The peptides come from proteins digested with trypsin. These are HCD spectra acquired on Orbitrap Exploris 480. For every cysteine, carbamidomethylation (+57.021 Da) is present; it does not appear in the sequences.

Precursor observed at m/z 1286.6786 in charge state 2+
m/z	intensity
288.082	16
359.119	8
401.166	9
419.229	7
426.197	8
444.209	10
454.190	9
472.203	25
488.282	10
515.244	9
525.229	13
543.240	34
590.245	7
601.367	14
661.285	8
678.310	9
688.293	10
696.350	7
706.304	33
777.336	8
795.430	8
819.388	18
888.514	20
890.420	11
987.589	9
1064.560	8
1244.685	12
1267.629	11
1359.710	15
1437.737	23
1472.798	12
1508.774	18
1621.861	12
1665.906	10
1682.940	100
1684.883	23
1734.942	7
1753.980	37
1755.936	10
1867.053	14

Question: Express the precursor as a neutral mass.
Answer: M = (m/z − 1.00728) × 2 = 2571.343 Da.

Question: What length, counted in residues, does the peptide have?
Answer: 24 residues.

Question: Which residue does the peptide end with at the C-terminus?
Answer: Lysine, K.

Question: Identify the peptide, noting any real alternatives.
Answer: DGDLAAYLAPIIDQEVSSILNQVK (0.99)

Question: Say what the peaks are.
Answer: 288.082 = b3 | 401.166 = b4 | 419.229 = internal LAAY | 444.209 = a5 | 454.190 = b5-18 | 472.203 = b5 | 488.282 = y4 | 515.244 = a6 | 525.229 = b6-18 | 543.240 = b6 | 601.367 = y5 | 678.310 = a7 | 688.293 = b7-18 | 706.304 = b7 | 819.388 = b8 | 888.514 = y8 | 890.420 = b9 | 987.589 = y9 | 1244.685 = y11 | 1359.710 = y12 | 1472.798 = y13 | 1665.906 = y15-17 | 1682.940 = y15 | 1753.980 = y16 | 1867.053 = y17

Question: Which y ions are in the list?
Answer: y4, y5, y8, y9, y11, y12, y13, y15, y16 and y17.